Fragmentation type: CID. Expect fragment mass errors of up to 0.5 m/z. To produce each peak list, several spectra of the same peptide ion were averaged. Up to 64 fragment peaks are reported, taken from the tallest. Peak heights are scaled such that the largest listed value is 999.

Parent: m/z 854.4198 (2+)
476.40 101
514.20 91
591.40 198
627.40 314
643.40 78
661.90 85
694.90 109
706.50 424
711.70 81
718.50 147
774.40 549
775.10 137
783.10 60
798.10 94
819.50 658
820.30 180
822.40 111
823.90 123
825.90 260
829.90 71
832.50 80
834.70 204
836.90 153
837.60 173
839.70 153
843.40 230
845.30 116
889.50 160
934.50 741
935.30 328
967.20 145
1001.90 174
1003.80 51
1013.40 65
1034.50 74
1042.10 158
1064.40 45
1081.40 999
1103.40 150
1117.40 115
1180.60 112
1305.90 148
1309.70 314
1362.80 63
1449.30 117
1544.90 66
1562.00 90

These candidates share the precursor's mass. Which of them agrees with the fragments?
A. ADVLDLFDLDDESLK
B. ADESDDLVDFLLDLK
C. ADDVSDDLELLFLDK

A = ADVLDLFDLDDESLK. Matched b and y fragment ions: 14 for A, 3 for B and 2 for C.

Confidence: 99%
Peak assignments: 476.40: y4, 514.20: b5, 591.40: y5, 627.40: b6, 706.50: y6, 774.40: b7, 819.50: y7, 845.30: parent-H2O^2+, 889.50: b8, 934.50: y8, 1064.40: y9-NH3, 1081.40: y9, 1309.70: y11